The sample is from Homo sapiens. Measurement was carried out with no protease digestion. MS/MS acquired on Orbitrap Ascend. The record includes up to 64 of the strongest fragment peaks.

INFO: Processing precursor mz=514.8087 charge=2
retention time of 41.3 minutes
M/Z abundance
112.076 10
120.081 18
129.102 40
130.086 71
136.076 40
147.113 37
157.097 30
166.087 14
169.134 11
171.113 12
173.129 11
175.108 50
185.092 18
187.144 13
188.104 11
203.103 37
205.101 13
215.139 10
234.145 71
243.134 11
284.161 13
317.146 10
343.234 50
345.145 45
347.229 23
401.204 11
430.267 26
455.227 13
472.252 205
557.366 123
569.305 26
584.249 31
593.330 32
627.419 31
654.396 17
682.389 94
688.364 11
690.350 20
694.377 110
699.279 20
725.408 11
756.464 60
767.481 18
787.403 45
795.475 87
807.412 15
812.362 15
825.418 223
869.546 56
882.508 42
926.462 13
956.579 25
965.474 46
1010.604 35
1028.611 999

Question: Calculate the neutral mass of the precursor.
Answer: 1027.603 Da, which is the difference m/z − 1.00728 multiplied by 2.

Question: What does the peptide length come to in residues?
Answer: The peptide is 9 residues long.

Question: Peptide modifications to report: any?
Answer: No reportable modification.

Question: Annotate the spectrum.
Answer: 147.11 y(1) +K; 234.15 y(2) +S; 347.23 y(3) +L; 557.37 y(5) +PL; 472.25 b(4); 569.31 b(5) +P; 682.39 b(6) +L; 795.48 b(7) +L; 882.51 b(8) +S; 129.10 y(1)-18; 130.09 y(1)-17; 455.23 b(4)-17; 654.40 a(6); 767.48 a(7); 1028.61 parent

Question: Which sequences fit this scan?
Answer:
1. RTVDPLLSK, high, 99%

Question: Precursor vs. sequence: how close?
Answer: The calculated m/z equals 514.8086; accordingly, the error equals +0.2 ppm.

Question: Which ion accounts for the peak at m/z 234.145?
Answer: m/z 234.145 represents y(2), namely the last 2 residues (SK), charge 1+.

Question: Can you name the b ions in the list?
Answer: b4, b5, b6, b7 and b8.

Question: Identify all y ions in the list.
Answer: y1, y2, y3 and y5.